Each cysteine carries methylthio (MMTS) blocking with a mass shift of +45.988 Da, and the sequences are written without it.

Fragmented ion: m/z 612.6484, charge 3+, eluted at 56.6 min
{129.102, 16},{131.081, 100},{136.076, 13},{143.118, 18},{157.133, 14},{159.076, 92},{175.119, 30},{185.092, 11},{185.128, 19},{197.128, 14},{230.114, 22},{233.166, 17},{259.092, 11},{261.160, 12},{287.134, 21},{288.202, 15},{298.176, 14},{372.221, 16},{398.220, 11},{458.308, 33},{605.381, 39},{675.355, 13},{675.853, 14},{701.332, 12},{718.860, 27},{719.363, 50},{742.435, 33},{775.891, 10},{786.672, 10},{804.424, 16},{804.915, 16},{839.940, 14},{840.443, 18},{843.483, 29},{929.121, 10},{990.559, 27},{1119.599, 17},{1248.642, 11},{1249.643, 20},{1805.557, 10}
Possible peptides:
1) SAAGLSTEEFTHFGIIR, probability 0.99
Formula: C82H126N22O26; Theoretical neutral mass: 1834.9214 Da; Precursor error: +1.1 ppm; Matched intensity: 60%; Bond coverage: 14 of 16; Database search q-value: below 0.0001; Protein: Cytochrome b-c1 complex subunit 2, mitochondrial (LOC103510564, A0A3Q0J125); Species: Diaphorina citri; Order not shown by the fragments: S1-A2, G14-I15
Fragment matches:
131.081: a2+
159.076: b2+
605.381: y5+
742.435: y6+
458.308: y4+
175.119: y1+
843.483: y7+
718.860: y12++
990.559: y8+
230.114: b3+
287.134: b4+
1119.599: y9+
288.202: y2+
675.853: y11++ M+1
675.355: y11++
1248.642: y10+
259.092: internal EE

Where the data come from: Sampled organism(s): Diaphorina citri. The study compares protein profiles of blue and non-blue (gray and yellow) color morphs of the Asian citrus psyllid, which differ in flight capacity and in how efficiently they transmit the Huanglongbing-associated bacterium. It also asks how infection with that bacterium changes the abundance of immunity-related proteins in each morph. Cleaved with trypsin. The spectra were recorded on Q Exactive.